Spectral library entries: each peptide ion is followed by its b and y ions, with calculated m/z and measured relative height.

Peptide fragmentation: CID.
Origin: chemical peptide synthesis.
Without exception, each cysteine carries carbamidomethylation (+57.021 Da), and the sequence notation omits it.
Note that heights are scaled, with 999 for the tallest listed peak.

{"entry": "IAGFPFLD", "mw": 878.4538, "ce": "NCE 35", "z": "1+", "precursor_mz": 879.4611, "mz_values": [394.197, 486.271, 491.250, 633.340, 638.318, 695.340, 746.424, 766.377], "intensity_values": [20, 20, 999, 250, 80, 130, 769, 60], "label": ["y3", "b5", "y4", "b6", "y5", "y6", "b7", "y7"]}

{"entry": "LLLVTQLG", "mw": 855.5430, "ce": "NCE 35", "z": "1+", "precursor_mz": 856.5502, "mz_values": [340.259, 418.230, 439.328, 517.298, 540.376, 630.382, 668.434, 743.466, 781.518], "intensity_values": [40, 60, 50, 30, 60, 40, 460, 10, 999], "label": ["b3", "y4", "b4", "y5", "b5", "y6", "b6", "y7", "b7"]}

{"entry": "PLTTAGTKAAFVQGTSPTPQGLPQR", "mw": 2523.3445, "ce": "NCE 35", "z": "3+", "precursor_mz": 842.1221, "mz_values": [312.192, 398.227, 400.230, 413.239, 484.277, 497.277, 513.314, 530.295, 541.298, 570.336, 579.830, 591.317, 619.828, 642.346, 643.859, 672.370, 683.857, 698.394, 722.893, 733.392, 766.409, 770.441, 795.447, 806.926, 814.936, 865.460, 896.495, 912.515, 913.986, 942.010, 978.015, 992.534, 993.548, 1006.526, 1021.045, 1056.563, 1059.583, 1063.068, 1080.580, 1107.087, 1111.594, 1157.611, 1158.652, 1175.624, 1181.627, 1238.649, 1286.710, 1343.732, 1366.707, 1444.779, 1531.812, 1729.912], "intensity_values": [20, 120, 549, 10, 40, 140, 40, 10, 90, 120, 40, 40, 100, 30, 140, 60, 120, 30, 130, 60, 410, 40, 310, 70, 30, 90, 50, 70, 40, 30, 40, 10, 999, 40, 40, 30, 70, 689, 220, 40, 20, 90, 200, 60, 60, 110, 90, 20, 20, 40, 60, 20], "label": ["b3", "y7 2+", "y3", "b4", "b5", "y9 2+", "y4", "b11 2+", "b6", "y5", "b12 2+", "y11 2+", "y12 2+", "b7", "b13 2+", "b14 2+", "y13 2+", "y6", "b15 2+", "y14 2+", "b16 2+", "b8", "y7", "y15 2+", "b17 2+", "b18 2+", "y8", "b10", "b19 2+", "y18 2+", "b20 2+", "y19 2+", "y9", "b21 2+", "y20 2+", "y21 2+", "b11", "b22 2+", "y10", "y22 2+", "b23 2+", "y23 2+", "b12", "b24 2+", "y11", "y12", "b13", "b14", "y13", "b15", "b16", "b18"]}

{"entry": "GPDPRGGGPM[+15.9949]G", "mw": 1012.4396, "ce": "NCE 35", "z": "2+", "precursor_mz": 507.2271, "mz_values": [155.081, 270.108, 320.127, 372.677, 377.149, 396.193, 430.190, 434.170, 469.711, 478.716, 491.192, 523.262, 580.284, 637.305, 694.327, 744.346, 791.379, 859.373], "intensity_values": [30, 330, 90, 210, 60, 50, 40, 20, 999, 70, 40, 40, 20, 60, 140, 639, 30, 80], "label": ["b2", "b3", "y3", "y8 2+", "y4", "b9 2+", "y9 2+", "y5", "b10 2+", "y10 2+", "y6", "b5", "b6", "b7", "b8", "y8", "b9", "y9"]}

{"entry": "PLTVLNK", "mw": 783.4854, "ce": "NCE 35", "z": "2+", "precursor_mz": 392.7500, "mz_values": [147.113, 211.144, 237.158, 261.156, 287.682, 312.192, 344.224, 374.240, 411.260, 473.308, 524.344, 574.356, 638.387, 687.440], "intensity_values": [30, 430, 10, 70, 10, 80, 20, 180, 40, 110, 50, 999, 20, 150], "label": ["y1", "b2", "y4 2+", "y2", "y5 2+", "b3", "y6 2+", "y3", "b4", "y4", "b5", "y5", "b6", "y6"]}

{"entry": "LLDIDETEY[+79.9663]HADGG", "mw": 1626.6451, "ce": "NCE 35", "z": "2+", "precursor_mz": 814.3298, "mz_values": [248.088, 319.125, 342.202, 455.286, 456.184, 529.677, 570.313, 643.732, 655.271, 690.790, 699.356, 701.246, 748.303, 757.788, 776.814, 800.404, 828.256, 929.446, 1058.346, 1172.476, 1173.373, 1286.457, 1309.535, 1380.572, 1401.484], "intensity_values": [20, 20, 350, 120, 110, 30, 180, 60, 90, 170, 360, 270, 999, 120, 350, 40, 120, 490, 130, 70, 609, 160, 70, 60, 270], "label": ["y3", "y4", "b3", "b4", "y5", "y9 2+", "b5", "y11 2+", "b10 2+", "b11 2+", "b6", "y12 2+", "b12 2+", "y13 2+", "b13 2+", "b7", "y7", "b8", "y9", "b9", "y10", "y11", "b10", "b11", "y12"]}

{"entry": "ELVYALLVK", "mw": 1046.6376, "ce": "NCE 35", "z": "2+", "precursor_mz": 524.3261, "mz_values": [243.134, 246.181, 342.202, 353.729, 359.265, 403.263, 459.805, 472.349, 505.266, 543.386, 576.303, 689.387, 706.450, 802.471, 805.518, 901.539], "intensity_values": [100, 110, 70, 30, 410, 450, 150, 529, 70, 869, 20, 20, 999, 20, 280, 30], "label": ["b2", "y2", "b3", "y6 2+", "y3", "y7 2+", "y8 2+", "y4", "b4", "y5", "b5", "b6", "y6", "b7", "y7", "b8"]}

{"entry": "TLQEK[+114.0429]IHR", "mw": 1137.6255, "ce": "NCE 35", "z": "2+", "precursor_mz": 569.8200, "mz_values": [175.119, 215.139, 312.178, 334.204, 343.198, 357.693, 398.725, 425.262, 462.754, 472.240, 482.764, 519.296, 667.400, 714.378, 796.442, 827.462, 924.501, 964.521], "intensity_values": [310, 180, 889, 40, 90, 60, 50, 669, 999, 130, 100, 649, 659, 250, 999, 380, 879, 699], "label": ["y1", "b2", "y2", "y4 2+", "b3", "b5 2+", "y5 2+", "y3", "y6 2+", "b4", "b7 2+", "y7 2+", "y4", "b5", "y5", "b6", "y6", "b7"]}

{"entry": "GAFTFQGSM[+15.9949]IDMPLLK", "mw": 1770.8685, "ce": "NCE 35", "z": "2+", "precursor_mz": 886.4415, "mz_values": [260.197, 276.134, 373.281, 377.182, 470.334, 524.250, 601.374, 624.820, 652.309, 698.354, 709.330, 716.401, 748.878, 796.362, 822.412, 829.485, 943.398, 976.521, 1056.482, 1063.553, 1120.574, 1171.509, 1248.633, 1302.549, 1395.701, 1399.602, 1496.749, 1512.686, 1625.770], "intensity_values": [30, 10, 10, 60, 999, 100, 340, 60, 110, 140, 50, 360, 180, 40, 180, 200, 80, 120, 190, 180, 699, 200, 330, 649, 120, 10, 30, 60, 190], "label": ["y2", "b3", "y3", "b4", "y4", "b5", "y5", "y11 2+", "b6", "y12 2+", "b7", "y6", "y13 2+", "b8", "y14 2+", "y7", "b9", "y8", "b10", "y9", "y10", "b11", "y11", "b12", "y12", "b13", "y13", "b14", "b15"]}